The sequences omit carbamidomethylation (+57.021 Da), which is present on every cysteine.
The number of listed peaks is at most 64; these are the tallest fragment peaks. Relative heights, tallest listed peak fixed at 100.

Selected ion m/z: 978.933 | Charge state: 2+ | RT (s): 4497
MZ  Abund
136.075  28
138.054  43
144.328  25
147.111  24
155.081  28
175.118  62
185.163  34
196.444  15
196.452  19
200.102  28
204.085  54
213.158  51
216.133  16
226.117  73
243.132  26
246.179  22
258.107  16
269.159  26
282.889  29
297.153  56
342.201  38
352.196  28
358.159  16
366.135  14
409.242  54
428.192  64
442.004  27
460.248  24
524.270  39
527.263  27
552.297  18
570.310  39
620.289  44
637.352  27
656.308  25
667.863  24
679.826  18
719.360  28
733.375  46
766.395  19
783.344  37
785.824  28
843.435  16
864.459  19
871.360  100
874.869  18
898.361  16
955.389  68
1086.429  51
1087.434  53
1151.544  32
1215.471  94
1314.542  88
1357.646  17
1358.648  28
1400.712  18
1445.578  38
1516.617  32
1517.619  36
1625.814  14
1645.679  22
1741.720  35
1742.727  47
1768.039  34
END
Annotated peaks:
mz,ion
136.075,Y immonium
175.118,y1
200.102,int(GAA)
216.133,b2
226.117,int(PGA)
297.153,int(PGAA)
352.196,b4-H2O
428.192,int(PGAAM)
460.248,y4
527.263,int(PGAAMV)
783.344,y6
785.824,y14-NH3++
871.360,y16++
898.361,y7
955.389,y8
1086.429,y9
1087.434,y9 isotope
1215.471,y10
1314.542,y11
1445.578,y12
1516.617,y13
1517.619,y13 isotope
1741.720,y16
1742.727,y16 isotope
Leading candidate: SKPGAAMVEMGDCYAVDR
ID confidence: confident
Calculated mass: 1955.8540 Da
Intensity explained: 51%
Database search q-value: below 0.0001
Protein match: Heterogeneous nuclear ribonucleoprotein L (HNRNPL, A0A671URG9)
Observed mass: 1955.851 Da
Stretches of unproven order: S1-K2, P3-A5, C13-Y14, A15-D17

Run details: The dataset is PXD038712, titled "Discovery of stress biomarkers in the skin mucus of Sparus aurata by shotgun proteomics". Species sampled: Sparus aurata. Recorded for this sample: material: skin mucus; treatment: hypoxia. Enzymatic digestion was performed using trypsin. The instrument was Q Exactive.